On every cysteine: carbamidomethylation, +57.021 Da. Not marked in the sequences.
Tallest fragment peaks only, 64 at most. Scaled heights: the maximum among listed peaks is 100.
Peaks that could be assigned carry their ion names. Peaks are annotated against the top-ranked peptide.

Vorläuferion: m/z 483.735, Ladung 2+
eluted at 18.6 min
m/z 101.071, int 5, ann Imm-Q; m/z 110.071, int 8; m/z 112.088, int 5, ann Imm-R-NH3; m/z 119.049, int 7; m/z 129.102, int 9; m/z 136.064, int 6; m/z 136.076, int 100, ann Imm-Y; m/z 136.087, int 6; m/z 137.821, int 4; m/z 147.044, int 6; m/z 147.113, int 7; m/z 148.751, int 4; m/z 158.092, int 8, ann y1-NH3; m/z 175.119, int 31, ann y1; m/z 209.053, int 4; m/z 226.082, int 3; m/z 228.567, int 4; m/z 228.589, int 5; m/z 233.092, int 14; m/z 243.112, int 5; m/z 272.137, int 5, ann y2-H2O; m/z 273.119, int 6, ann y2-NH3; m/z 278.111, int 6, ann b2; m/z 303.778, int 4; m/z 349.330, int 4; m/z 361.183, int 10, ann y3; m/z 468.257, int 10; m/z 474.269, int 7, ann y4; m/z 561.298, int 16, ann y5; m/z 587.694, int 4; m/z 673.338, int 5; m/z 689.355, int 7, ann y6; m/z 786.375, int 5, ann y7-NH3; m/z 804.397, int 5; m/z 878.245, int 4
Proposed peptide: YNQSLADR
Assignment confidence: confident, 99%
Alternative assignments: none in contention
Mods: none; Calculated mass: 965.4567 Da; Matched intensity: 62%; Bond coverage: 5 of 7; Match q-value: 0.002; Taxon: Drosophila melanogaster; Neutral mass: 965.455 Da; Residues the ladder does not order: Y1-N2, A6-D7

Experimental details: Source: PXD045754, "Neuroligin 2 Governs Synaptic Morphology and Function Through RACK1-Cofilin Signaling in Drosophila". Source species: Drosophila melanogaster. Recorded for this sample: extract: affinity pull-down. The digest was prepared with trypsin. Acquisition: HCD on Q Exactive.